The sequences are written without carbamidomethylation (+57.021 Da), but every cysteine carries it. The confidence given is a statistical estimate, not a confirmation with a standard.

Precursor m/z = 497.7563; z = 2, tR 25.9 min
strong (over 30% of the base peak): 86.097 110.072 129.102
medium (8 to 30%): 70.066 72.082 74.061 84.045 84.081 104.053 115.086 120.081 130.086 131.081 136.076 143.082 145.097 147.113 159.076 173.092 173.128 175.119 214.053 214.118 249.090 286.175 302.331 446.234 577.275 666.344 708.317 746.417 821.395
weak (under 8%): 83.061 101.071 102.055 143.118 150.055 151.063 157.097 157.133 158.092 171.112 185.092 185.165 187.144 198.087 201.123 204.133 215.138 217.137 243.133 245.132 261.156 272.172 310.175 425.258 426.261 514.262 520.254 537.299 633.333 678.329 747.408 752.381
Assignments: 147.113 (y1 +K); 261.156 (y2 +N); 520.254 (y4 +CV); 633.333 (y5 +I); 746.417 (y6 +I); 249.090 (b2 +TM[Oxidation]); 129.102 (y1-H2O); 130.086 (y1-NH3); 185.092 (b2-CH4SO); 74.061 (a1); 72.082 (imm. V); 84.081 (imm. K-NH3); 86.097 (imm. L/I); 104.053 (imm. M)
First choice: TM[Oxidation]IICVNK
Confidence: confident
Other candidates: -
PTMs: oxidation on M2; Explained intensity: 35%; Bond coverage: 5 of 7; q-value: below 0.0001
Further peaks fit a co-eluting peptide: TALMMAAER/2 at m/z 497.25, with 173.092 (b2); 175.119 (y1); 286.175 (b3); 446.234 (y4); 577.275 (y5); 708.317 (y6); 821.395 (y7)

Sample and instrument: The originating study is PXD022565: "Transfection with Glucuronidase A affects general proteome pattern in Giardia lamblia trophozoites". Sample: Giardia duodenalis assemblage B. Experimental condition: strain: WBC6; material: trophozoites; genotype: wild type (untransfected); medium: modified TYI-S-33. The enzyme used for digestion was trypsin. Instrument: Q Exactive HF (fragmentation by HCD).